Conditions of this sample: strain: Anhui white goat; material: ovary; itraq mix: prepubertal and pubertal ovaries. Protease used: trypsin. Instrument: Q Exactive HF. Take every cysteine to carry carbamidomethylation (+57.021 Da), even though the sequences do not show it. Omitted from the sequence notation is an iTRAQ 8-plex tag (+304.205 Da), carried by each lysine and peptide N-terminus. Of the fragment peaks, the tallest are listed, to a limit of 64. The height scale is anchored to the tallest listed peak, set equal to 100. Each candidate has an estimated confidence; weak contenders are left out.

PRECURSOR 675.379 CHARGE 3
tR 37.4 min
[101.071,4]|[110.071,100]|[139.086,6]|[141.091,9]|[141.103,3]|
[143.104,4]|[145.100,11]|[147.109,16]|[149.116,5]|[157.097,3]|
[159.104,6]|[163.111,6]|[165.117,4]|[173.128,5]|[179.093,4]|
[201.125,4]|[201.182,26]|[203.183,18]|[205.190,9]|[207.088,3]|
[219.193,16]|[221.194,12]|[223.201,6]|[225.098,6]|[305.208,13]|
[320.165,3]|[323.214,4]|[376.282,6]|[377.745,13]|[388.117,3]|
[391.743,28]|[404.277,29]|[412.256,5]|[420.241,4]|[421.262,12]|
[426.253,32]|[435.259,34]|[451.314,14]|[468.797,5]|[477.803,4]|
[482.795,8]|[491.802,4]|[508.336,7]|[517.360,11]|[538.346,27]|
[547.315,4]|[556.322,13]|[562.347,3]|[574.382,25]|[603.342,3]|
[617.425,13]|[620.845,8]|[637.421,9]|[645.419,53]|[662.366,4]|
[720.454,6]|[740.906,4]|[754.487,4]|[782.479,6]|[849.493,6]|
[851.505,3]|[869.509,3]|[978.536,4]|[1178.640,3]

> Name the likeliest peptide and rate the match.
VLGAHSLEEM[Oxidation]VSK, 0.99

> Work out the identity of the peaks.
imm(H) (110.071); int(HS-H2O) (207.088); int(HS) (225.098); a1 (376.282); b5++ (391.743); b1 (404.277); b6-H2O++ (426.253); b6++ (435.259); y1 (451.314); b7-H2O++ (482.795); b7++ (491.802); b2 (517.360); y2 (538.346); b8-H2O++ (547.315); b8++ (556.322); b3 (574.382); a4 (617.425); b9++ (620.845); y3 (637.421); b4 (645.419); y4-CH4SO (720.454); a5 (754.487); b5 (782.479); y5-CH4SO (849.493); b6-H2O (851.505); b6 (869.509); y6-CH4SO (978.536)

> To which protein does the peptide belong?
6-phosphogluconate dehydrogenase, decarboxylating (A0A8C2R350), residues 111 to 123 (shared; other genes: 1).

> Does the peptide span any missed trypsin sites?
Zero.

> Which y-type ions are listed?
y1, y2 and y3.

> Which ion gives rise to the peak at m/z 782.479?
The annotation at m/z 782.479 is b5, which stands for the first 5 residues (VLGAH), charge 1+.